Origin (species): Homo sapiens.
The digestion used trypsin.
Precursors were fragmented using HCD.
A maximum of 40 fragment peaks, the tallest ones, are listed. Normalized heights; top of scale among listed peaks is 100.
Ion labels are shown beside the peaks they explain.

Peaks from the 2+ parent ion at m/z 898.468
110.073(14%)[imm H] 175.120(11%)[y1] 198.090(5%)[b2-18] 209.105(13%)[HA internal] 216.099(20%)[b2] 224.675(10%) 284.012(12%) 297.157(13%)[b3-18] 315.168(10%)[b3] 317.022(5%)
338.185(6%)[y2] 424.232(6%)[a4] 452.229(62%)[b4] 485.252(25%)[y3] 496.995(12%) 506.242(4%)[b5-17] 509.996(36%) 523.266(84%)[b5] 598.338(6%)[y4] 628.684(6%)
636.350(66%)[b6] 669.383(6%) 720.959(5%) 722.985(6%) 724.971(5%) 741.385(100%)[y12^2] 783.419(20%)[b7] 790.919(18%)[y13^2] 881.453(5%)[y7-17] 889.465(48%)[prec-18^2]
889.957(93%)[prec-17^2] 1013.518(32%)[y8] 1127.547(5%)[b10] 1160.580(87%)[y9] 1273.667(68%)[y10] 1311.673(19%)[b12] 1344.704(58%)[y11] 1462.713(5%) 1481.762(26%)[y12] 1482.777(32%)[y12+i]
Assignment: NTVHAIFDTQAIFYR (high)
Modifications: none; Chemical formula: C83H122N22O23; Theoretical neutral mass: 1794.9053 Da; Share of listed intensity explained: 90%; Protein match: Calpain-6 (CAPN6, Q9Y6Q1); Stretches of unproven order: N1-T2, D8-Q10